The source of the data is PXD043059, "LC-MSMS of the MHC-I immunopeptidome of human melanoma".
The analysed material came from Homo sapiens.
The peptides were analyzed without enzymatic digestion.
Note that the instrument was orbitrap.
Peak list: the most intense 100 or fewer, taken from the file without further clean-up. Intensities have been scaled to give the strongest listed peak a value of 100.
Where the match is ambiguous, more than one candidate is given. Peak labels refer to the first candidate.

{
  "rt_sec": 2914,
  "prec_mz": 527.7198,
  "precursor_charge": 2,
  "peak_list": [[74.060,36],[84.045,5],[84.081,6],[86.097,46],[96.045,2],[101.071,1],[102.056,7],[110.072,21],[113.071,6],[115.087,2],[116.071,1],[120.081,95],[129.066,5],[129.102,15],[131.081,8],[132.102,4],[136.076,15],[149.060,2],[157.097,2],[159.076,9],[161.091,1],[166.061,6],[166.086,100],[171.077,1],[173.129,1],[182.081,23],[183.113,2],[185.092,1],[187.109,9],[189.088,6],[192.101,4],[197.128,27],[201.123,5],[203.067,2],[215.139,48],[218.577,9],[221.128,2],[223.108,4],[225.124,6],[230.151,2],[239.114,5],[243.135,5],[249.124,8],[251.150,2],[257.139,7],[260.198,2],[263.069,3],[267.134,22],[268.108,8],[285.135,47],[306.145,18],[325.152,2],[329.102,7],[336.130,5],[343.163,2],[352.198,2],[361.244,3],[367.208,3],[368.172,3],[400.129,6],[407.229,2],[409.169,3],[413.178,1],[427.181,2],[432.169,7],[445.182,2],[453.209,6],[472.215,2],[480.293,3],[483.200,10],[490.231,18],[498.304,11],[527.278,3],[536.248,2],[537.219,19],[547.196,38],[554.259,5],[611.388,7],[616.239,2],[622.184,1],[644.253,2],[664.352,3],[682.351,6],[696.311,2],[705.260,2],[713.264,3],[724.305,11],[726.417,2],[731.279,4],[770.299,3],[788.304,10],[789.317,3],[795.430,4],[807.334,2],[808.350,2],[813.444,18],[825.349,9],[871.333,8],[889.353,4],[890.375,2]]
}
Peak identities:
166.086 y1+
267.134 y2+
770.299 y7+
285.135 b2+
432.169 b3+
547.196 b4+
644.253 b5+
731.279 b6+
788.304 b7+
889.353 b8+
445.182 b8++
249.124 y2-H2O+
306.145 y3-H2O+
490.231 y5-H2O+
368.172 b3-CH4SO+
483.200 b4-CH4SO+
713.264 b6-H2O+
724.305 b7-CH4SO+
825.349 b8-CH4SO+
871.333 b8-H2O+
257.139 a2+
131.081 int. GT-CO
157.097 int. PS-CO
159.076 int. GT
185.092 int. PS
263.069 int. M[Oxidation]D
343.163 int. PSGT
400.129 int. HM[Oxidation]D
74.060 immonium T
110.072 immonium H
120.081 immonium F
Peptide candidates:
1) FHM[Oxidation]DPSGTF | 99%
Chemical formula: C47H63N11O15S
Explained intensity: 54%
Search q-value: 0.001
From protein: Proteasome subunit alpha type-5 (PSMA5, P28066)
Protein positions: 154-162
Precursor neutral mass: 1053.425 Da